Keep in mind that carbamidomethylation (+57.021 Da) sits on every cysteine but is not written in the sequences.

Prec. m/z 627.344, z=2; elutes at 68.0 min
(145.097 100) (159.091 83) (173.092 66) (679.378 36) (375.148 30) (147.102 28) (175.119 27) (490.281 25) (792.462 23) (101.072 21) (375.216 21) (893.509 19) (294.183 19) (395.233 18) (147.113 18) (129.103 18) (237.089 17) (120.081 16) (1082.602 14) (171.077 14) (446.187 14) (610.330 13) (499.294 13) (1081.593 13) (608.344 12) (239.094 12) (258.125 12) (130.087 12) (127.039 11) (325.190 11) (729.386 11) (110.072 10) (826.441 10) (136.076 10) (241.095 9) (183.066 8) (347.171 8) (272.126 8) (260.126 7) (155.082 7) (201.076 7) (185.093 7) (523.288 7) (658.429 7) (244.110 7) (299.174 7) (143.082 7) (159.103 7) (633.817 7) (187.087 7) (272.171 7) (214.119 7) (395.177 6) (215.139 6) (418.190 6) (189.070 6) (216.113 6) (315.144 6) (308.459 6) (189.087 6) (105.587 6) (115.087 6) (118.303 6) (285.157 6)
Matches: {"TASTTLANVTFK": 0.99}
Calculated mass: 1252.6663 Da; Intensity explained: 42%; Observed mass: 1252.673 Da; Peptide ends: one end was not made by the enzyme; Order taken from the database: T1-A2, N8-V9
Interpreted peaks: 120.081 -> imm(F), 129.103 -> y1-18, 130.087 -> y1-17, 145.097 -> a2, 147.113 -> y1, 155.082 -> b2-18, 173.092 -> b2, 260.126 -> b3, 285.157 -> ANV internal, 294.183 -> y2, 299.174 -> LAN internal, 395.233 -> y3, 608.344 -> y5, 679.378 -> y6, 792.462 -> y7, 893.509 -> y8, 1081.593 -> y10, 1082.602 -> y10 iso1

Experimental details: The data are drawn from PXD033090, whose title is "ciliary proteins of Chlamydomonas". organism=Chlamydomonas reinhardtii. Proteins were cut into peptides with trypsin. Instrument: Q Exactive HF; fragmentation: HCD.